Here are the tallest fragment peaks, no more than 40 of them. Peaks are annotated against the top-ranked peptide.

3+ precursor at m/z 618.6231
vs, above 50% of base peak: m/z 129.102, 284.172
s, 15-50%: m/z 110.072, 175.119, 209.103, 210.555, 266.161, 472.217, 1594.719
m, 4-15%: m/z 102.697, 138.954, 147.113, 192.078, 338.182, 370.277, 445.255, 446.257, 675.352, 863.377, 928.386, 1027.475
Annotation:
- 175.119: y_1+
- 338.182: y_6++
- 675.352: y_6+
- 863.377: y_16++
- 1594.719: y_15+
Proposed peptides:
1. KMSQASNPYGDGEASRR (fairly high, 90%)
Theoretical neutral mass: 1852.8486 Da | Mass error: -0.6 ppm | Intensity explained: 18% | Bonds covered: 4 of 16 | Protein: UDP-N-acetylglucosamine 2-epimerase (mnaA, P39131) | Species: Bacillus subtilis | Measured neutral mass: 1852.847 Da

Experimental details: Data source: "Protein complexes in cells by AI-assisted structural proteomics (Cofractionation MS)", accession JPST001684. Taxonomy: Bacillus subtilis subsp. subtilis str. 168. Proteolysis was carried out with trypsin. Spectra were acquired on Q Exactive.